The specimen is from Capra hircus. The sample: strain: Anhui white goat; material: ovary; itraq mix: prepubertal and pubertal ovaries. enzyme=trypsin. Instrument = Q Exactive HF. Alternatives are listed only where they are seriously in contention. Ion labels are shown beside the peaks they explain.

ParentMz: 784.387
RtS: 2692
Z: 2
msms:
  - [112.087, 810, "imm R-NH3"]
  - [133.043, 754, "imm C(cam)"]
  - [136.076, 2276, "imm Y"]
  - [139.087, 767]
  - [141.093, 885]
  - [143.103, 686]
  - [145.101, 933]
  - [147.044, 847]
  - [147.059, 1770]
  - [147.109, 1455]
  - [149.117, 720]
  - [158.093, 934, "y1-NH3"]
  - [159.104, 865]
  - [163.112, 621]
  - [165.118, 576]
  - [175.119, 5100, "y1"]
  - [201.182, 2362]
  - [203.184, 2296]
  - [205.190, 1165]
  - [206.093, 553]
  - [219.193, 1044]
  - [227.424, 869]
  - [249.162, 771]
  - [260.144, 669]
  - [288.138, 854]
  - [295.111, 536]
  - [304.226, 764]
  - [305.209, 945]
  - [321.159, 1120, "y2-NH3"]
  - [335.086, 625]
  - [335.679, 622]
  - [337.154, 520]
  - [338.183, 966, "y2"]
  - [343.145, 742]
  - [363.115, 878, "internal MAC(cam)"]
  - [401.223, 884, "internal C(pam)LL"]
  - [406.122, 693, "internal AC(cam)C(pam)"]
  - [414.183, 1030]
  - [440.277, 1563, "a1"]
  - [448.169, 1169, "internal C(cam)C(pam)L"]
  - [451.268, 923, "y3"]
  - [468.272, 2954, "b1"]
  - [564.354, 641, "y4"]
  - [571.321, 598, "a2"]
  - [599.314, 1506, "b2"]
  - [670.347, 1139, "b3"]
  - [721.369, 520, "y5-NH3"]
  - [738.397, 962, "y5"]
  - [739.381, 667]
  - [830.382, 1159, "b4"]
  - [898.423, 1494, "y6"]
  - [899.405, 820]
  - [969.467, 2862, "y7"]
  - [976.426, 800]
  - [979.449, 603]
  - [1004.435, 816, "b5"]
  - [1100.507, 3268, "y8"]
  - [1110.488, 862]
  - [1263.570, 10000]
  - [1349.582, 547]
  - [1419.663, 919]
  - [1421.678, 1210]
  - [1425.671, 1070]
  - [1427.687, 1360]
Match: (itraq8)-YMAC(cam)C(pam)LLYR
Probability correct: 0.90
Not ruled out: none found
Modifications: an iTRAQ 8-plex tag on the N-terminus, carbamidomethylation on C4 and propionamide on C5
Elemental formula: C62[13C]7H110N17[15N]O17S3
Calculated mass: 1566.7664 Da
Bond coverage: 8 of 8
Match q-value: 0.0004
Measured neutral mass: 1566.759 Da
Stretches of unproven order: none